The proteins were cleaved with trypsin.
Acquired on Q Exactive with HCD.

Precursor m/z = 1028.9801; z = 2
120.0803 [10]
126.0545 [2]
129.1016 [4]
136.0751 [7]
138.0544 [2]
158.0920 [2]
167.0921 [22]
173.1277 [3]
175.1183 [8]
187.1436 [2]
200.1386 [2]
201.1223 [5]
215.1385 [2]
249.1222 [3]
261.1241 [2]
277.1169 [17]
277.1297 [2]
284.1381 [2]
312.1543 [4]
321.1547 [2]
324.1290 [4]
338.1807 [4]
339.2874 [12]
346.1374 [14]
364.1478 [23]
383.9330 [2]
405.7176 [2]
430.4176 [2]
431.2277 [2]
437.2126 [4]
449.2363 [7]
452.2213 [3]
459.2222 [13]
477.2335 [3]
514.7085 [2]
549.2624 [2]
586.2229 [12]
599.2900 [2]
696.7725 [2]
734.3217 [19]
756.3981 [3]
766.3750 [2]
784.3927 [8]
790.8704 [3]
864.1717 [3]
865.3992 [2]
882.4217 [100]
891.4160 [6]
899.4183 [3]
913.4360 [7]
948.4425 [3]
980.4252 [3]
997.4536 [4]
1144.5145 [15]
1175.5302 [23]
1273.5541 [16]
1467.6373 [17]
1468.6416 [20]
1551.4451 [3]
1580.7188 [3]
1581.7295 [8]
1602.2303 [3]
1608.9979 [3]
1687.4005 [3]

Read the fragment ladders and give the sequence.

Taking the precursor at m/z 1028.9801 with its charge of 2+, we get a neutral mass of 2055.946 Da.

y-ion ladder, read starting at the C-terminus, from H2O plus a proton (19.018):
y1 175.1183: +156.1005 = R
y2 338.1807: +163.0624 = Y
y3 452.2213: +114.0406 = N
y4 599.2900: +147.0687 = F
y6 882.4217: +283.1317 = tentatively P + W, order unknown
y7 997.4536: +115.0319 = D
y8 1144.5145: +147.0609 = F
y9 1273.5541: +129.0396 = E
y10 1467.6373: +194.0832 = H(+57.02)
y11 1580.7188: +113.0815 = L/I
What remains between the final y ion and the whole peptide (MH+)? 476.23 = a gap that this step does not resolve

b series (read from the N-terminus; start 1.007, a proton):
b2 277.1169: +276.1096 = tentatively E + F, order unknown
b3 364.1478: +87.0309 = S
b4 477.2335: +113.0857 = L/I
b? 784.3927: +307.1592 = a gap that this step does not resolve
b? 913.4360: +129.0433 = E
b? 1175.5302: +262.0942 = tentatively D + F, or M + M, order unknown

The steps fix [gap 276.1096]SLLH[Carbamidomethyl]EFD[gap 283.1317]FNYR, where a mass stands for residues that they leave open. Leu and Ile weigh the same, so both are written L.

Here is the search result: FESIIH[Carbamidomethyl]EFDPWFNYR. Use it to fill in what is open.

276.1096 = FE (calculated 276.111)
283.1317 = PW (calculated 283.132)
The peptide's calculated mass is 2055.948 Da.

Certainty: 90%
Annotation: 120.0803 F immonium, 136.0751 Y immonium, 158.0920 y1-NH3+, 173.1277 int. SI-CO, 175.1183 y1+, 201.1223 int. SI, 249.1222 a2+, 277.1169 b2+, 284.1381 int. PW, 321.1547 y2-NH3+, 324.1290 int. H[Carbamidomethyl]E, 338.1807 y2+, 346.1374 b3-H2O+, 364.1478 b3+, 437.2126 int. IH[Carbamidomethyl]E, 449.2363 a4+, 452.2213 y3+, 459.2222 b4-H2O+, 477.2335 b4+, 586.2229 int. H[Carbamidomethyl]EFD, 599.2900 y4+, 734.3217 y10++, 756.3981 a6+, 784.3927 b6+, 790.8704 y11++, 865.3992 y6-NH3+, 882.4217 y6+, 913.4360 b7+, 980.4252 y7-NH3+, 997.4536 y7+, 1144.5145 y8+, 1175.5302 b9+, 1273.5541 y9+, 1467.6373 y10+, 1468.6416 y10+ isotope, 1580.7188 y11+